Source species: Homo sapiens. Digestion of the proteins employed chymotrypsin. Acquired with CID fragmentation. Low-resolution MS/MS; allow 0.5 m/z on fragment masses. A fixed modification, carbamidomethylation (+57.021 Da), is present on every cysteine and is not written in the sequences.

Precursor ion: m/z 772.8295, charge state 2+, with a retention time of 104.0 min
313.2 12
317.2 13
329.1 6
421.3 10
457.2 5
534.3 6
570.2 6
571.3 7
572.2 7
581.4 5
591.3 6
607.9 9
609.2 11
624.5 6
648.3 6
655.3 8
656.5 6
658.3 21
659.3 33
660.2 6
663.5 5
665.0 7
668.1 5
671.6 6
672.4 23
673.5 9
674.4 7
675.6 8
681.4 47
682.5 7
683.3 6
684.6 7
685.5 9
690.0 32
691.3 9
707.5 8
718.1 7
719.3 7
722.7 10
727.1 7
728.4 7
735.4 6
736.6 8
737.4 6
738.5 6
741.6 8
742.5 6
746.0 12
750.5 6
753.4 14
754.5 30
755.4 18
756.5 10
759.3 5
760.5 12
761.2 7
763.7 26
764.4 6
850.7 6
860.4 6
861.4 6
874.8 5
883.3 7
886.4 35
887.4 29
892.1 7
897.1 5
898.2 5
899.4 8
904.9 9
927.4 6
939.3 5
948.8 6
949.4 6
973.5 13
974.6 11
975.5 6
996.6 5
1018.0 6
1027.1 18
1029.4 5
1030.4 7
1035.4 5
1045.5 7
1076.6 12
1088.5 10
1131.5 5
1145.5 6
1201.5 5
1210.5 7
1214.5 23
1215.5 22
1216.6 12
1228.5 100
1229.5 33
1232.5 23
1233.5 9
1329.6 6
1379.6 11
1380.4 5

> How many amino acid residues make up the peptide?
14 amino acid residues.

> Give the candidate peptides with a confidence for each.
NTTPPM(ox)LDSDGSFF, confident, 98%

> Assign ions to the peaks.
{"313.2": "y2", "317.2": "b3", "457.2": "y4", "572.2": "y5", "658.3": "b6", "659.3": "y6", "660.2": "y6 13C", "753.4": "b7-H2O", "763.7": "precursor-H2O^2+", "886.4": "b8", "887.4": "y8", "973.5": "b9", "1088.5": "b10", "1131.5": "y10", "1145.5": "b11", "1210.5": "y11-H2O", "1214.5": "b12-H2O", "1228.5": "y11", "1229.5": "y11 13C", "1232.5": "b12", "1233.5": "b12 13C", "1329.6": "y12", "1379.6": "b13", "1380.4": "b13 13C"}

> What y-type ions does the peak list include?
y2, y4, y5, y6, y8, y10, y11 and y12.

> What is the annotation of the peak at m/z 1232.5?
That's b12 at m/z 1232.5, in other words the first 12 residues (NTTPPMLDSDGS), charge 1+.

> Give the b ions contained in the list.
b3, b6, b8, b9, b10, b11, b12 and b13.